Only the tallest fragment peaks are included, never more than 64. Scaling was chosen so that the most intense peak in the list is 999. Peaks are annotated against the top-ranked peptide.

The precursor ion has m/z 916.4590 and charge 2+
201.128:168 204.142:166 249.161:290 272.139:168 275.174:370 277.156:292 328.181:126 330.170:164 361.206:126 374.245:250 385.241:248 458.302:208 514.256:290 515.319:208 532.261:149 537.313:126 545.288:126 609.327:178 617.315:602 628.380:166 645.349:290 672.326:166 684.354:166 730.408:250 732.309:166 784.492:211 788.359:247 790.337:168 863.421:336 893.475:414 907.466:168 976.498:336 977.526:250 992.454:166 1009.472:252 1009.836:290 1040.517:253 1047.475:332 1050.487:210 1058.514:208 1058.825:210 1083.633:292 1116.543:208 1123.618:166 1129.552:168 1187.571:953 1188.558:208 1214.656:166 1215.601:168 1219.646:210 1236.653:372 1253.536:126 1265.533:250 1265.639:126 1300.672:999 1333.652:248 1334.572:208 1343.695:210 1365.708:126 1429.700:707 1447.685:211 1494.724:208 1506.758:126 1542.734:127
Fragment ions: 1300.672: y11; 1187.571: y10; 1429.700: y12; 617.315: y6; 893.475: y8; 275.174: y3; 514.256: b5-H2O; 645.349: b6; 1040.517: y9; 374.245: y4; 730.408: y7; 907.466: precursor-H2O²⁺; 1215.601: b10; 532.261: b5; 1265.639: b11-CH4SO; 1365.708: y12-CH4SO
Rank 1: TTSLELFM[+15.9949]YLNEVAGK (0.99)
PTMs: oxidation on M8
Elemental formula: C82H130N18O27S
Error: -2.1 ppm
Intensity explained: 38%
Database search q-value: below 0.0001
Observed mass: 1830.903 Da
Residues the ladder does not order: T1-L4, N11-E12, A14-K16

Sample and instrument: The enzyme used for digestion was trypsin.